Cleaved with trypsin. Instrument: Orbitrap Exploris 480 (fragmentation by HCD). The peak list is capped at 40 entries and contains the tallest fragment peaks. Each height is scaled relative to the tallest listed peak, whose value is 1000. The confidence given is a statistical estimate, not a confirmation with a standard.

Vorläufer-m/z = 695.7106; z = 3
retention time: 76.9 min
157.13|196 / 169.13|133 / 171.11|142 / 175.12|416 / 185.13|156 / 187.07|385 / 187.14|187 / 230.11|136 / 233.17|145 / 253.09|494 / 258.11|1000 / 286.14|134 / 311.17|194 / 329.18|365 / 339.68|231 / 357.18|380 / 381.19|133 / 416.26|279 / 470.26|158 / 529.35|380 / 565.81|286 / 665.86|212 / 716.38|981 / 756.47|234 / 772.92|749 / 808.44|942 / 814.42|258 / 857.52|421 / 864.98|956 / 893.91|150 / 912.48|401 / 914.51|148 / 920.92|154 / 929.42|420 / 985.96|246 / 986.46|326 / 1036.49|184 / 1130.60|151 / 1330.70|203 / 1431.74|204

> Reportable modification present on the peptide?
No, there is none to report.

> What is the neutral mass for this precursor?
Taking the proton mass 1.00728 off the m/z and then multiplying by 3 gives 2084.110 Da.

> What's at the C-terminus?
R = arginine.

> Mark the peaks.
{"y1+": 175.12, "y4+": 416.26, "y5+": 529.35, "y7+": 756.47, "y8+": 857.52, "y12+": 1330.70, "y12++": 665.86, "y13+": 1431.74, "y13++": 716.38, "y14++": 772.92, "y15++": 808.44, "y16++": 864.98, "y17++": 914.51, "b2+": 187.07, "b3+": 258.11, "b4+": 357.18, "b5+": 470.26, "a3+": 230.11, "a4+": 329.18, "int LA-CO": 157.13, "int AV": 171.11, "int LA": 185.13, "int DAV": 286.14}

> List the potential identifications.
ADAVLAITDDDKTNILAAVR
Estimated confidence: confident

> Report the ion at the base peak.
You are looking at b3+ at m/z 258.11, which corresponds to the first 3 residues (ADA), charge 1+.

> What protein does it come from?
Trk system potassium uptake protein TrkA (Pden_4126, A1B9J6), residues 302 to 321.